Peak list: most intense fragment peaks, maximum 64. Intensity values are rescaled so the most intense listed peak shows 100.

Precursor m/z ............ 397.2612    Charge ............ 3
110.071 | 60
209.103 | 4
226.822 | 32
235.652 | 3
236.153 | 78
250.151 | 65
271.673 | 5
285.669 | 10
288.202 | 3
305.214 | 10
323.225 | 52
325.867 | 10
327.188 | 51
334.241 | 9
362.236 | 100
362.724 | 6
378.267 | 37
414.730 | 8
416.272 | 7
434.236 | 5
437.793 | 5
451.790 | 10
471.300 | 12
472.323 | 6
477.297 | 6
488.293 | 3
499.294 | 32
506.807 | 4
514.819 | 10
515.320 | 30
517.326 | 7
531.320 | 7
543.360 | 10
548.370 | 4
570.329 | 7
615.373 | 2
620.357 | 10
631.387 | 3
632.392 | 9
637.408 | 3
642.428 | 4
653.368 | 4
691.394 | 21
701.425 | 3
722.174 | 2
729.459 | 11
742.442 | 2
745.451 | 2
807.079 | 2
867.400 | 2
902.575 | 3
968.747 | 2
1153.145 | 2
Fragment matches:
m/z 288.202: y2
m/z 305.214: whole tag
m/z 416.272: b5^2
m/z 451.790: b6^2
m/z 472.323: y4
m/z 531.320: b2-NH3
m/z 543.360: y5
m/z 642.428: y6
m/z 701.425: b4-NH3
m/z 729.459: y7
m/z 902.575: b6
Call: (+304.21)-RSVAIALR (good)
Chemical formula: C46[13C]7H97N15[15N]2O13 | Precursor error: -0.8 ppm | Explained intensity: 9% | Bonds covered: 6 of 7 | Residues whose order the peaks leave open: L7-R8

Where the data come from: Protein cleavage by trypsin. Acquisition was done on Orbitrap Fusion Lumos.